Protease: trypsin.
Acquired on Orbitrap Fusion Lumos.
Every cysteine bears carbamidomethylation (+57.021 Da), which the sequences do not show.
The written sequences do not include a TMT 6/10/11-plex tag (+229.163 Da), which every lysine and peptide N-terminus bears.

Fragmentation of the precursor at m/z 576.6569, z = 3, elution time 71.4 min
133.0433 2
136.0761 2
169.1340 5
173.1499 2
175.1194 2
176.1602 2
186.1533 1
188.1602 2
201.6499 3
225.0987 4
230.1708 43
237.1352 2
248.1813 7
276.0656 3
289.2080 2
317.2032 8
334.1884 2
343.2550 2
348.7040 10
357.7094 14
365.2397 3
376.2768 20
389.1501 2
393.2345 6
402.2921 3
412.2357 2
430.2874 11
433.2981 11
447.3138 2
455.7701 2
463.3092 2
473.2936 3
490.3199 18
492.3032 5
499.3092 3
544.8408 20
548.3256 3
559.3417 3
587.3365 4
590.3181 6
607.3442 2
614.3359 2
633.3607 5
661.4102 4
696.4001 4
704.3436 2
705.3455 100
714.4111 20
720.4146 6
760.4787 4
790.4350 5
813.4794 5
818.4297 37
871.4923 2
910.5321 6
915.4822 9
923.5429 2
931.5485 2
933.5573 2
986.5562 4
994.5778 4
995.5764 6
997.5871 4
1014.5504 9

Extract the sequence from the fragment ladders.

The 3+ precursor at m/z 576.6569 corresponds to a neutral mass of 1726.949 Da.

Start at 19.018 (water plus a proton) and follow the y series from the C-terminus:
y1 376.2768: +357.2590 = K(+229.16)
y2 490.3199: +114.0431 = N
y4 714.4111: +224.0912 = a gap that could be H + S
y5 813.4794: +99.0683 = V
y6 910.5321: +97.0527 = P
Difference between MH+ and the last y ion: 817.42 = a gap that this step does not resolve

Reading from the N-terminal end, the b series starts at a proton (1.007):
b1 317.2032: +316.1959 = S with the terminal +229.16
b2 430.2874: +113.0842 = L/I
b3 590.3181: +160.0307 = C(+57.02)
b4 705.3455: +115.0274 = D
b5 818.4297: +113.0842 = L/I
b6 915.4822: +97.0525 = P
b7 1014.5504: +99.0682 = V

Combined: SLCDLPV<224.0912>NK. These steps give only the mass of each gap. I and L are not distinguished.

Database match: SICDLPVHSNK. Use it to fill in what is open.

224.0912: HS, 224.091 by calculation
The peptide's calculated mass is 1726.944 Da.

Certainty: very high
What each peak is:
- b4, 705.35
- cleaved tag, 230.17
- b5, 818.43
- y1, 376.28
- y4, 714.41
- y2, 490.32
- y4^2, 357.71
- b2, 430.29
- y4-H2O^2, 348.70
- b6, 915.48
- b7, 1014.55
- b1, 317.20
- b3, 590.32
- y6, 910.53
- y5, 813.48
- a5, 790.44
- internal HS, 225.10
- a7, 986.56
- y4-H2O, 696.40
- internal CD, 276.07
- y2-NH3, 473.29
- y3-H2O, 559.34
- a2, 402.29
- y6^2, 455.77
- imm C(cam), 133.04
- internal VH, 237.14
- internal ICD, 389.15
- internal PVH, 334.19
- a1, 289.21